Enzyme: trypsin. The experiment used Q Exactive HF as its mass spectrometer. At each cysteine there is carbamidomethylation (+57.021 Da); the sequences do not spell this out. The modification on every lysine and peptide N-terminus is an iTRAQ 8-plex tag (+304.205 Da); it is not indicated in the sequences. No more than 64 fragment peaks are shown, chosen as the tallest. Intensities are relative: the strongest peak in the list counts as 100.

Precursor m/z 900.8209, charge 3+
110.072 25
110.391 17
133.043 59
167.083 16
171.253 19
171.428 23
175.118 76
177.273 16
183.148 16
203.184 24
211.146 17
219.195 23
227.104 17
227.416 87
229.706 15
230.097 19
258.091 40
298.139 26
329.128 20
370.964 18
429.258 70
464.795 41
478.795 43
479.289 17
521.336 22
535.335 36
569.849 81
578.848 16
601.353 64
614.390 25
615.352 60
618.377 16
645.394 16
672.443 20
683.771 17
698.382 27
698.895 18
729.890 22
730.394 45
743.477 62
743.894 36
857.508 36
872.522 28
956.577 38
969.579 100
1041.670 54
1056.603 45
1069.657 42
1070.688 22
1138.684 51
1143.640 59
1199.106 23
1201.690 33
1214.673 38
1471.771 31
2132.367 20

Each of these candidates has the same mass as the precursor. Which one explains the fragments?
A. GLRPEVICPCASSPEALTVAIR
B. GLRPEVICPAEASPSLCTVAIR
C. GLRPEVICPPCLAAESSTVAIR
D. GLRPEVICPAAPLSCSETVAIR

Best fit: A
b and y ions with a match: 17 for A, 9 for B, 9 for C and 9 for D.

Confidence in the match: 99%
Peaks accounted for:
ion	m/z
C(cam) immonium	133.043
y(1)	175.118
int. PE	227.104
int. CP-CO	230.097
int. CP	258.091
int. PEA	298.139
int. PCA	329.128
b(5)(2+)	429.258
b(6)(2+)	478.795
b(7)(2+)	535.335
b(3)-NH3	614.390
b(8)(2+)	615.352
y(6)	672.443
y(7)	743.477
b(10)(2+)	743.894
b(5)	857.508
y(8)	872.522
b(6)	956.577
y(9)	969.579
a(7)	1041.670
y(10)	1056.603
b(7)	1069.657
y(11)	1143.640
y(12)	1214.673
y(14)	1471.771